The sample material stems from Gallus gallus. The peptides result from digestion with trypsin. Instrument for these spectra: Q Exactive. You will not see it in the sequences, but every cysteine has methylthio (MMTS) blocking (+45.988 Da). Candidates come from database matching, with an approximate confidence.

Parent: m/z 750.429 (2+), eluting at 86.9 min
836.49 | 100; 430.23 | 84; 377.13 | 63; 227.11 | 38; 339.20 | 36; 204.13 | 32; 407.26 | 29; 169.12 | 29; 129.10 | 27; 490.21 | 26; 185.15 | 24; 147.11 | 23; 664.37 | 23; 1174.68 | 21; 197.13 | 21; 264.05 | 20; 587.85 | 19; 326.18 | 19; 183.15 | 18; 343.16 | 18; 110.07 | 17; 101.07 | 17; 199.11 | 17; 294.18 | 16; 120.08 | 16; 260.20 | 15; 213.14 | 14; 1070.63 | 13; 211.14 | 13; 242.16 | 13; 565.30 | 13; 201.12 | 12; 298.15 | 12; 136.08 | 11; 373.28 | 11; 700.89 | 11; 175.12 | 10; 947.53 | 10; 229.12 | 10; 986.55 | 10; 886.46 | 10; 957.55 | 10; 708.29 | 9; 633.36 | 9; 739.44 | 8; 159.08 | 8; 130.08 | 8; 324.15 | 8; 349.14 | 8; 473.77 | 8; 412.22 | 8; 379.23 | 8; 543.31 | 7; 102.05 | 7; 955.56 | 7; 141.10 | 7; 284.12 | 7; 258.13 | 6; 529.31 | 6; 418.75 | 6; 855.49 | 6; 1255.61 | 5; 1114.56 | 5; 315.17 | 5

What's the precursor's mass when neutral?
1498.843 Da, which is the difference m/z − 1.00728 multiplied by 2.

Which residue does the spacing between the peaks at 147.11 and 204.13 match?
The gap comes to 57.02. The residue that fits is glycine (G), residue mass 57.02.

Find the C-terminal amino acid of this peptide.
Lysine, symbol K.

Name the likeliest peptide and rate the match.
VPEPIQPPVIPEGK - confident, 99%

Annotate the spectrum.
y1 (147.11); b2 (197.13); y2 (204.13); int(PEG) (284.12); int(PPV) (294.18); y3-H2O (315.17); int(PIQ) (339.20); int(PPVI) (407.26); y4-H2O (412.22); y8++ (418.75); y4 (430.23); y9-H2O++ (473.77); y5 (543.31); int(PEPIQ) (565.30); y11++ (587.85); int(PPVIPE) (633.36); b6 (664.37); y13++ (700.89); y7 (739.44); y8 (836.49); y9-NH3 (947.53); b9 (957.55); b10 (1070.63); y11 (1174.68)

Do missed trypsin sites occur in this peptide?
None present.